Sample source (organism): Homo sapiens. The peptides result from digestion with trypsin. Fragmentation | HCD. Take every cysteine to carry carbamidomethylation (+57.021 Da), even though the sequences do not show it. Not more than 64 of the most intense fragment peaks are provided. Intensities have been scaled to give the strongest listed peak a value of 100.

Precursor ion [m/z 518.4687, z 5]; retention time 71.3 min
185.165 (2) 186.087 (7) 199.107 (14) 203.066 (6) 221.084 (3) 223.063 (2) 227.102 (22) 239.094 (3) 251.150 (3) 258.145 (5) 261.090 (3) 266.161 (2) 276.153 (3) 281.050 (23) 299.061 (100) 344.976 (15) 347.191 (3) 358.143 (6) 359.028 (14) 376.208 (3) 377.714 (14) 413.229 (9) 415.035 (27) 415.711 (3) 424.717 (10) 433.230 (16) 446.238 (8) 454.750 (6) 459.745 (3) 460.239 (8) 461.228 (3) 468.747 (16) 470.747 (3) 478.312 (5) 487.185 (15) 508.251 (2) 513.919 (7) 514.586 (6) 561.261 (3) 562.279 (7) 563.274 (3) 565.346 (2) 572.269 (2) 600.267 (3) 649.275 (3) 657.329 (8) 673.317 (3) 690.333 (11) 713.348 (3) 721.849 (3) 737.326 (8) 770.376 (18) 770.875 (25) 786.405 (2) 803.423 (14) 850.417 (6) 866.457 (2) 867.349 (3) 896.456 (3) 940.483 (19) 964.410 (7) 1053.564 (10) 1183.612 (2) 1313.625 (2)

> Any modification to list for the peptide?
No, none.

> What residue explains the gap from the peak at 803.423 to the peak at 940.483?
Between the peaks lies a gap of 137.060, matching histidine (H), for which the residue mass is 137.059.

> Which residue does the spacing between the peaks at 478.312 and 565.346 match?
The match is serine (S): gap 87.034, residue mass 87.032.

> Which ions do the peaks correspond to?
[(276.153, "y2 +EK"), (347.191, "y3 +A"), (562.279, "y5 +TN"), (690.333, "y6 +Q"), (803.423, "y7 +L"), (940.483, "y8 +H"), (470.747, "y8++"), (1053.564, "y9 +I"), (657.329, "y11++ +ME"), (721.849, "y12++ +E"), (770.376, "y13++ +P"), (513.919, "y13+++"), (266.161, "b2 +HK"), (478.312, "b4 +LV"), (565.346, "b5 +S"), (433.230, "b8++ +DGQ"), (468.747, "b9++ +A"), (258.145, "y2-H2O"), (673.317, "y6-NH3"), (424.717, "b8-NH3++"), (459.745, "b9-H2O++"), (460.239, "b9-NH3++"), (358.143, "int PEM"), (487.185, "int PEME"), (600.267, "int PEMEI"), (737.326, "int PEMEIH"), (770.875, "y13++ iso1")]

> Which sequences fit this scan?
{"HKLVSDGQALPEMEIHLQTNAEK": "99%"}

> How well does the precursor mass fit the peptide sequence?
The mass error is +0.3 ppm, as the calculated m/z is 518.4686.